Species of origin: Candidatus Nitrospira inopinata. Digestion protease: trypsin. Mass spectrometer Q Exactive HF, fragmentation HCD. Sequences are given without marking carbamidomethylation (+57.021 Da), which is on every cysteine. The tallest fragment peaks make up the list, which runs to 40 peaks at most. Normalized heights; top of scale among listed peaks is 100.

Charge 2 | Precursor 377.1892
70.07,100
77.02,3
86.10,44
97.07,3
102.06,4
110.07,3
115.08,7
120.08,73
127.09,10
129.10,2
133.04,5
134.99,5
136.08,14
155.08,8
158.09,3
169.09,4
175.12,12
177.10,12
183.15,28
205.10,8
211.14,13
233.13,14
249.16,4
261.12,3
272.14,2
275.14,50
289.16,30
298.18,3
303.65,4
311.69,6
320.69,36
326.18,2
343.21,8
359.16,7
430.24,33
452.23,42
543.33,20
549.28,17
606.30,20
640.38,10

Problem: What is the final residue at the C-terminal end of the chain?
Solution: That is arginine (R).

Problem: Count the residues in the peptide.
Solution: Number of residues: 7.

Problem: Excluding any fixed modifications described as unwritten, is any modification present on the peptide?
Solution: No modification to report.

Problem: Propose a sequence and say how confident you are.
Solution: FGPYGGR
Confidence in the match: almost certain
Runners-up: nothing close

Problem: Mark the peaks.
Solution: P immonium (70.07), F immonium (120.08), internal GP-CO (127.09), Y immonium (136.08), internal GP (155.08), y1-NH3 (158.09), y1 (175.12), a2 (177.10), b2 (205.10), internal PY-CO (233.13), internal PY (261.12), y3-NH3 (272.14), y5++ (275.14), y3 (289.16), y6++ (303.65), y4 (452.23), y5 (549.28), y6 (606.30)

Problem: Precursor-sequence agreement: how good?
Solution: We calculate m/z 377.1876, so the error is +4.3 ppm.

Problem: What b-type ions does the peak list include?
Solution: b2.